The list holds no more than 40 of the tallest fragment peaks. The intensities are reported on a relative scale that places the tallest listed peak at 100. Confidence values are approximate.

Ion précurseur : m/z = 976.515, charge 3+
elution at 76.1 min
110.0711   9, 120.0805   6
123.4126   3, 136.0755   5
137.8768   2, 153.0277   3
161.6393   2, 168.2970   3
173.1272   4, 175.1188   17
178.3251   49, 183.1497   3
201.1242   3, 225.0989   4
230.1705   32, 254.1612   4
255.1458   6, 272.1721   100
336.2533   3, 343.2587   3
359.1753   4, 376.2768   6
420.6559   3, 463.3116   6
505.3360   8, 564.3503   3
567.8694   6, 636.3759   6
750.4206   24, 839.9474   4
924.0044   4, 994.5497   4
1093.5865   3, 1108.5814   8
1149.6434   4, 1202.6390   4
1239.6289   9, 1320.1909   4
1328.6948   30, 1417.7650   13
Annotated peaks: 175.1188: y1, 272.1721: y2, 505.3360: b2, 636.3759: b3, 750.4206: b4, 994.5497: b6, 1108.5814: b7, 1239.6289: b8, 1328.6948: b18++, 254.1612: y2-H2O, 255.1458: y2-NH3, 1320.1909: b18-NH3++, 359.1753: internal NPF, 120.0805: imm F, 136.0755: imm Y, 230.1705: intact tag
Likeliest peptide: K[+229.1629]FMNPFNMPNLYQK[+229.1629]LESDPR (toss-up, 45%); alternatively [+229.1629]-KFMNPFNMPNLYQK[+229.1629]LESDPR (toss-up, 40%)
These differ only in where the modification sits.
Source protein: Stress-induced-phosphoprotein 1 (STIP1, P31948); Location: 123-142; Taxon: Homo sapiens

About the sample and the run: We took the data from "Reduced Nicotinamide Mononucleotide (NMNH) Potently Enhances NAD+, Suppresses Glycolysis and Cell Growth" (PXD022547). The material is from Homo sapiens. Recorded for this sample: material: cultured cells. The proteins were cleaved with trypsin. Fragmentation: HCD; instrument: Orbitrap Fusion Lumos.